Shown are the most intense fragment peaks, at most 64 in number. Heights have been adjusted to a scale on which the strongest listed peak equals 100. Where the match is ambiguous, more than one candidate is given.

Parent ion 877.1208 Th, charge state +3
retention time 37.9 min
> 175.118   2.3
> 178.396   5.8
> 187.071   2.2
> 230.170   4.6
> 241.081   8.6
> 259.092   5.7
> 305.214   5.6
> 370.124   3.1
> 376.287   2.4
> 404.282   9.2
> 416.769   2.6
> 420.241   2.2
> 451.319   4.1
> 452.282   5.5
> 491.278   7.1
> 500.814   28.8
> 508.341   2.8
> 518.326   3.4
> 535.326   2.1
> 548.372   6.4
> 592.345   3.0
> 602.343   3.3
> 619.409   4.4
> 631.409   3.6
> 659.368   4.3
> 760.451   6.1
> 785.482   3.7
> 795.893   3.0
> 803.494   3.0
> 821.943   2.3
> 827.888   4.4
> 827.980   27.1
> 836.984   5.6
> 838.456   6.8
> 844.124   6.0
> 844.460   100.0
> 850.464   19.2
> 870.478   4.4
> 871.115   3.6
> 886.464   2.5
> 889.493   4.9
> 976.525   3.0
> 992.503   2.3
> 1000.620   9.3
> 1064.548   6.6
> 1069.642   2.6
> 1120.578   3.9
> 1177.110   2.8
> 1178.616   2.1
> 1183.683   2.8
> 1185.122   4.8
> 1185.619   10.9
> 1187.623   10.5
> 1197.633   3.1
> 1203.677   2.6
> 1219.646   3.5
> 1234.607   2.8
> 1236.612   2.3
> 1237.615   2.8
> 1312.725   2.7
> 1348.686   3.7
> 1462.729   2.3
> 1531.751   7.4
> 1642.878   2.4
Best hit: [TMTpro]-VNLEESSGVENS[Phospho]PAGARPK[TMTpro], confident
Modified residues: a TMTpro tag on the N-terminus, phosphorylation on S12 and a TMTpro tag on K19 | Elemental formula: C96[13C]14H184N27[15N]4O40P | Precursor mass error: +0.0 ppm | Intensity explained: 61% | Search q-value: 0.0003 | Neutral mass: 2628.341 Da
Peak annotations:
241.081 EE-H2O internal
259.092 EE internal
305.214 whole tag
376.287 a1+
404.282 b1+
416.769 y5++
451.319 y1+
452.282 y6++
500.814 y7++
518.326 b2+
535.326 y8-H3PO4++
548.372 y2+
592.345 y9-H3PO4++
631.409 b3+
760.451 b4+
821.943 y14-H3PO4++
844.460 parent-H3PO4+++
871.115 parent-H2O+++
886.464 y15-H3PO4++
889.493 b5+
976.525 b6+
992.503 b17-H3PO4++
1000.620 y7+
1064.548 y18-H3PO4++
1069.642 y8-H3PO4+
1120.578 b8+
1183.683 y9-H3PO4+
1219.646 b9+
1312.725 y10-H3PO4+
1348.686 b10+
1462.729 b11+
1531.751 b12-H3PO4+
1642.878 y14-H3PO4+

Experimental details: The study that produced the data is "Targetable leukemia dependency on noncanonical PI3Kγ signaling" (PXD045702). Origin (species): Homo sapiens. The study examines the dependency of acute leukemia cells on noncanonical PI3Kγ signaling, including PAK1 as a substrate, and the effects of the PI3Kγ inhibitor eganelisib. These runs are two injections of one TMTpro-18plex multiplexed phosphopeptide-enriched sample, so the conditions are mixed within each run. Sample details: extract: phosphopeptide enrichment (Fe-NTA). The digestion used trypsin. Spectra were recorded on Orbitrap Fusion Lumos using HCD fragmentation.